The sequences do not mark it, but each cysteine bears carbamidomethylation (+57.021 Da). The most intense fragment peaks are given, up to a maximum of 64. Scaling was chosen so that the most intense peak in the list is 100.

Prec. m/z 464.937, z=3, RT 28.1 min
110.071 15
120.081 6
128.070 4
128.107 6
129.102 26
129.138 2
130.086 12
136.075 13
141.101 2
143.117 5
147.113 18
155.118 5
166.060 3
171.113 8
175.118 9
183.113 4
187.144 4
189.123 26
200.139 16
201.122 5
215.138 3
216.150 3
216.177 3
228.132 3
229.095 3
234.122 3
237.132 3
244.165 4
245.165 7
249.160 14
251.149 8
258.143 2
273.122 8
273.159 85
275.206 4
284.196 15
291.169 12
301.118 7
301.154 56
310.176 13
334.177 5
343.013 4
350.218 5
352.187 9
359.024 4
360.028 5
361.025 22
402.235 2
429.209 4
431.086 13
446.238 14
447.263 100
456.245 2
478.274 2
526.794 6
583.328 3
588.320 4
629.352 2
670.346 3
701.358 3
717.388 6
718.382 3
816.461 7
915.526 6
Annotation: y(1) = 147.113 | y(2) = 275.206 | y(7) = 717.388 | y(8) = 816.461 | y(9) = 915.526 | y(10)++ = 526.794 | y(11)++ = 583.328 | b(2) = 228.132 | b(4) = 478.274 | y(1)-H2O = 129.102 | y(1)-NH3 = 130.086 | a(2) = 200.139 | imm H = 110.071
Peptide candidates:
1. NIIHVVGGNDVKK (prob. 90%)
Share of listed intensity explained: 18% | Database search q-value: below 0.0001 | Precursor neutral mass: 1391.789 Da | Stretches of unproven order: N1-I2, G7-V11

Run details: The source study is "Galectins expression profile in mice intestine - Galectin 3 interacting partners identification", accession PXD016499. Origin (species): Mus musculus. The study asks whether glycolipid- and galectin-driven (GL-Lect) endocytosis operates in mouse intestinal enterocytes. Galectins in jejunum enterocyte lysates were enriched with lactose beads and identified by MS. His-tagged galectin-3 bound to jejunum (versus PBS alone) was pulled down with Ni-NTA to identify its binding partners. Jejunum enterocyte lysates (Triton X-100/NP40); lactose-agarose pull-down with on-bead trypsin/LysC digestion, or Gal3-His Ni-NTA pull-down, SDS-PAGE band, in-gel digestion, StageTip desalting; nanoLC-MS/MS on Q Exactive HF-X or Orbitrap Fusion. Enzyme: trypsin. Fragmentation method: HCD.